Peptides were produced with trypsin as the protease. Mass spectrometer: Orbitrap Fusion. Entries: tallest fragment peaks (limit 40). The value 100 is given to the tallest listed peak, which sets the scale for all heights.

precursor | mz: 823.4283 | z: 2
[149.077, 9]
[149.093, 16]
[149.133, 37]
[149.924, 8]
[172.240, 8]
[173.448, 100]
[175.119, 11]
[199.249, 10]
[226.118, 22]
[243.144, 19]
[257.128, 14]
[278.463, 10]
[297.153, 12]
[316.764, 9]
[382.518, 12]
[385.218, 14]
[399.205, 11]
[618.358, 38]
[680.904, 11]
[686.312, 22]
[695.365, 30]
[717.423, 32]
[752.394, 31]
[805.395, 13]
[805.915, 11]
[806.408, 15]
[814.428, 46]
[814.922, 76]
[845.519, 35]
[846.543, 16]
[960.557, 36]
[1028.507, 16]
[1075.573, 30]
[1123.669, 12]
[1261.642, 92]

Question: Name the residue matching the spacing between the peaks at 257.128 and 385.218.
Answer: gap=128.090; residue=lysine (K); residue mass=128.095

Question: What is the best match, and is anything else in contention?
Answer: AANKGEDDKVSTALAR
Posterior probability: 0.99
Close rivals: none found

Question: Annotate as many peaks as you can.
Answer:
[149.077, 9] unknown
[149.093, 16] unknown
[149.133, 37] unknown
[149.924, 8] unknown
[172.240, 8] unknown
[173.448, 100] unknown
[175.119, 11] y1
[199.249, 10] unknown
[226.118, 22] unknown
[243.144, 19] internal-NK
[257.128, 14] b3
[278.463, 10] unknown
[297.153, 12] unknown
[316.764, 9] unknown
[382.518, 12] unknown
[385.218, 14] b4
[399.205, 11] unknown
[618.358, 38] y6
[680.904, 11] unknown
[686.312, 22] b7
[695.365, 30] y13 2+
[717.423, 32] y7
[752.394, 31] y14 2+
[805.395, 13] unknown
[805.915, 11] unknown
[806.408, 15] unknown
[814.428, 46] p-H2O 2+
[814.922, 76] p-NH3 2+
[845.519, 35] y8
[846.543, 16] unknown
[960.557, 36] y9
[1028.507, 16] b10
[1075.573, 30] y10
[1123.669, 12] unknown
[1261.642, 92] y12

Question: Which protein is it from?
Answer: Elongation factor G (ABID13_001107, A0A3E2VL23, Enterocloster citroniae), residues 413 to 428.

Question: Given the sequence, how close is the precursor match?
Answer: Referenced to the computed m/z of 823.4288, the error is -0.6 ppm.

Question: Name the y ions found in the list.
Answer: y1, y6, y7, y8, y9, y10, y12, y13 and y14.

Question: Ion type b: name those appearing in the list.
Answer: b3, b4, b7 and b10.